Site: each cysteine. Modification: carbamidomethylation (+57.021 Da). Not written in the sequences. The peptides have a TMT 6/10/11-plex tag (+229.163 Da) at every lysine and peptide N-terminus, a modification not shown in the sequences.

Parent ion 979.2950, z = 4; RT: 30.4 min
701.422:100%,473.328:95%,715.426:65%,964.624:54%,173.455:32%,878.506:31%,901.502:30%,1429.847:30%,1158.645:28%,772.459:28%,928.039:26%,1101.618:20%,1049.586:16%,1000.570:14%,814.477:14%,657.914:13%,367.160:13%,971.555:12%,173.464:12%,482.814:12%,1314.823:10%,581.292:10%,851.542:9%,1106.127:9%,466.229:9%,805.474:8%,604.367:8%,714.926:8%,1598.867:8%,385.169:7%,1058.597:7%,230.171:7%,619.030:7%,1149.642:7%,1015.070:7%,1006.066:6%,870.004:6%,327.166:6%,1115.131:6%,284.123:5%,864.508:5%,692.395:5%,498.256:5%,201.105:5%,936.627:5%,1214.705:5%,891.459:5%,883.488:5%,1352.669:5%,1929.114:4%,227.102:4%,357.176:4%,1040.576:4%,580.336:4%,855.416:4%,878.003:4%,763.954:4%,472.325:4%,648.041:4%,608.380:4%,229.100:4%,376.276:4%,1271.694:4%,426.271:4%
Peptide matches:
* KYTLPPGVDPTQVSSSLSPEGTLTVEAPMPK - 0.99
Modified residues: only the fixed ones; Molecular formula: C167[13C]12H292N37[15N]3O54S; Theoretical neutral mass: 3913.1367 Da; Matched intensity: 84%; Bond coverage: 24 of 30; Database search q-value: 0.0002; Neutral mass: 3913.151 Da; Residues whose order the peaks leave open: K1-T3, P5-G7, P19-E20, G21-T22
Annotated peaks:
701.422:100% [y4],473.328:95% [y2],715.426:65% [b9^2],964.624:54% [b4],173.455:32% [?],878.506:31% [b12^2],901.502:30% [y6],1429.847:30% [b9],1158.645:28% [b18^2],772.459:28% [y5],928.039:26% [b13^2],1101.618:20% [y8],1049.586:16% [b16-18^2],1000.570:14% [y7],814.477:14% [b11^2],657.914:13% [b8^2],367.160:13% [?],971.555:12% [b14^2],173.464:12% [?],482.814:12% [b4^2],1314.823:10% [b8],581.292:10% [?],851.542:9% [b3],1106.127:9% [b17-18^2],466.229:9% [int. PPGVD],805.474:8% [b11-18^2],604.367:8% [y3],714.926:8% [?],1598.867:8% [y13],385.169:7% [int. PEGT],1058.597:7% [b16^2],230.171:7% [intact tag],619.030:7% [?],1149.642:7% [b18-18^2],1015.070:7% [b15^2],1006.066:6% [b15-18^2],870.004:6% [?],327.166:6% [int. PTQ],1115.131:6% [b17^2],284.123:5% [int. PEG],864.508:5% [?],692.395:5% [?],498.256:5% [int. PEGTL],201.105:5% [int. PM-28],936.627:5% [a4],1214.705:5% [y9],891.459:5% [?],883.488:5% [y6-18],1352.669:5% [?],1929.114:4% [?],227.102:4% [int. PE],357.176:4% [?],1040.576:4% [?],580.336:4% [?],855.416:4% [?],878.003:4% [?],763.954:4% [b10^2],472.325:4% [?],648.041:4% [?],608.380:4% [b7^2],229.100:4% [int. PM],376.276:4% [y1],1271.694:4% [b20^2],426.271:4% [b3^2]

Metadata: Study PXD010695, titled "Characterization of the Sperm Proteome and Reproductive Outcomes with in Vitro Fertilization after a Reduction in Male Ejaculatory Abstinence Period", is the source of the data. Organism of origin: Homo sapiens. Recorded for this sample: material: sperm from semen; clinical group: normal. Digestion enzyme: trypsin. Fragmentation by HCD; spectra measured on Orbitrap Fusion.